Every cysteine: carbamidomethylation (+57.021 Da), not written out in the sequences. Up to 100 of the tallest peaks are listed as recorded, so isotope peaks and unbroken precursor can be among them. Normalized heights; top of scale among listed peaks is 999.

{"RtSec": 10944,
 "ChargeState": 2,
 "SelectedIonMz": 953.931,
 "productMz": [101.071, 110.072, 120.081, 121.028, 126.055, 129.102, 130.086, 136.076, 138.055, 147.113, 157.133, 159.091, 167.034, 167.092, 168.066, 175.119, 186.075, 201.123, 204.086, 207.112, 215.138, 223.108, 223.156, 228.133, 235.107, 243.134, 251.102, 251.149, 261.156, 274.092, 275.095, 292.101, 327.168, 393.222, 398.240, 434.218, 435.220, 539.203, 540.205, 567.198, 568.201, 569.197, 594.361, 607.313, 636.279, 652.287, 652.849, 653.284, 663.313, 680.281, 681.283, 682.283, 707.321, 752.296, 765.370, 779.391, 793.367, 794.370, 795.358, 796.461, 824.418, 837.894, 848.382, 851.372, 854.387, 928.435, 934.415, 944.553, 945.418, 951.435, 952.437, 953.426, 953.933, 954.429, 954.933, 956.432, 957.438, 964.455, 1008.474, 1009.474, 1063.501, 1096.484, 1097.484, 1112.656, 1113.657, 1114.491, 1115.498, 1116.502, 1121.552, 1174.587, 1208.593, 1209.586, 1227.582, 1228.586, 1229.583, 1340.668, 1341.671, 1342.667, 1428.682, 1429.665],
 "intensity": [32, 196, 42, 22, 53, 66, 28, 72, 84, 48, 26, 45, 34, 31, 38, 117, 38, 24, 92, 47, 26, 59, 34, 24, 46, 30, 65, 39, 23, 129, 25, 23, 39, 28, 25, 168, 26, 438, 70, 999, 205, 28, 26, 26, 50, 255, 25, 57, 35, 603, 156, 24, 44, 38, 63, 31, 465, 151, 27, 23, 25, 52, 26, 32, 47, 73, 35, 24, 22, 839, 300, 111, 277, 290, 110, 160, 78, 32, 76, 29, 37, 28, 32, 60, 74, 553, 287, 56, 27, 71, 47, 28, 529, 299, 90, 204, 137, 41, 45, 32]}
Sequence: [Gln->pyro-Glu]-QCTGHIIYPFASDCVR
How sure: 0.99
Modifications: cyclisation to pyroglutamate on the N-terminus; Monoisotopic mass: 1905.8502 Da; Share of listed intensity explained: 79%; Protein: Protein PROCA1 (PROCA1, Q8NCQ7); Residues: 73-88; Neutral mass: 1905.847 Da
Ions assigned: 175.119 = y(1), 434.218 = y(3), 636.279 = y(5), 707.321 = y(6), 854.387 = y(7), 951.435 = y(8), 1114.491 = y(9), 1227.582 = y(10), 1340.668 = y(11), 567.198 = b(5), 680.281 = b(6), 793.367 = b(7), 956.432 = b(8), 934.415 = y(8)-NH3, 1096.484 = y(9)-H2O, 1097.484 = y(9)-NH3, 539.203 = a(5), 652.287 = a(6), 765.370 = a(7), 928.435 = a(8), 945.418 = precursor-NH3²⁺, 953.933 = precursor²⁺, 223.156 = int HI-CO, 251.149 = int HI, 101.071 = immonium Q, 110.072 = immonium H, 120.081 = immonium F, 136.076 = immonium Y, 435.220 = y(3)+i, 540.205 = a(5)+i, 568.201 = b(5)+i, 681.283 = b(6)+i, 682.283 = b(6)+2i, 794.370 = b(7)+i, 952.437 = y(8)+i, 954.429 = precursor²⁺+i, 954.933 = precursor²⁺+2i, 957.438 = b(8)+i, 1115.498 = y(9)+i, 1116.502 = y(9)+2i, 1228.586 = y(10)+i, 1229.583 = y(10)+2i, 1341.671 = y(11)+i, 1342.667 = y(11)+2i

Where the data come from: Biological source: Homo sapiens. Protease: trypsin. The fragmentation method was HCD.